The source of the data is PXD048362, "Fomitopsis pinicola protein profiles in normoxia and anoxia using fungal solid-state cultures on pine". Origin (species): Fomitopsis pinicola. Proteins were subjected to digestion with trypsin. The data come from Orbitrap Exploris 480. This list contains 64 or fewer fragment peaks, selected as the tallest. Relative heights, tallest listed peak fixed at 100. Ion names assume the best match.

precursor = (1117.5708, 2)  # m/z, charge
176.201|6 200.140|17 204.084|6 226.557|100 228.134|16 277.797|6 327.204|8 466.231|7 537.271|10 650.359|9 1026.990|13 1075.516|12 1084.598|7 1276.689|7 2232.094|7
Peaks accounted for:
mz,ion
466.23,y4
537.27,y5
650.36,y6
1276.69,y14
228.13,b2
327.20,b3
200.14,a2
First choice: NIVTTNAEDGSGIGAAIIAAM(ox)TK
Match confidence: 90%
PTMs: oxidation on M21; Molecular formula: C93H160N26O35S; Theoretical neutral mass: 2233.1260 Da; Explained intensity: 32%; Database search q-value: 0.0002; Observed mass: 2233.127 Da